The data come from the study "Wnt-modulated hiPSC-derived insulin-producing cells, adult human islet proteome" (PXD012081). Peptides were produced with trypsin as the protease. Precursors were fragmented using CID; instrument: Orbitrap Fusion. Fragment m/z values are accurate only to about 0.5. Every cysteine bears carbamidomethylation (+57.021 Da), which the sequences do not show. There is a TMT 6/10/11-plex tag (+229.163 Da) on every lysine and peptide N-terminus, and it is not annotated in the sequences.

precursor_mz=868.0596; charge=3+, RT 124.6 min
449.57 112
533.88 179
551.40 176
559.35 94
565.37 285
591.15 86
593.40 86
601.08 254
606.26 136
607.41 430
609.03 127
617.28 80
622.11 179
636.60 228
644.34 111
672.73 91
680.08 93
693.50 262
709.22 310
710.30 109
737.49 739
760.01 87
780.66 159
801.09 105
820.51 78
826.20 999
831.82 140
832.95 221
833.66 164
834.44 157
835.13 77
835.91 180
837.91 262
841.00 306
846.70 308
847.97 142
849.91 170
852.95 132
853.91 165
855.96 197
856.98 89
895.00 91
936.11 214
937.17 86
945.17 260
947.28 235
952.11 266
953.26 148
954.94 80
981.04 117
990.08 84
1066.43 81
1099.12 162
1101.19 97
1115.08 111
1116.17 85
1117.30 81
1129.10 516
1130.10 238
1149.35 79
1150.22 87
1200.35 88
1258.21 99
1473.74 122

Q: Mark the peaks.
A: 709.22 y6; 1129.10 y9 +PCY; 826.20 y13++; 593.40 b3 +HPE; 1066.43 b7; 533.88 b7++; 607.41 b8++ +F; 672.73 b9++ +M; 1473.74 b10 +E; 737.49 b10++; 947.28 b13++ +PCY; 1150.22 b17++; 710.30 y6 isotope; 1130.10 y9 isotope

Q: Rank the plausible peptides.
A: HPEIFVNFMEPCYGSCTER
Estimated confidence: 0.99

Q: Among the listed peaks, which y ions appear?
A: y6, y9 and y13.

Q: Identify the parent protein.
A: Nuclear pore complex protein Nup214 (NUP214, P35658), residues 283 to 301.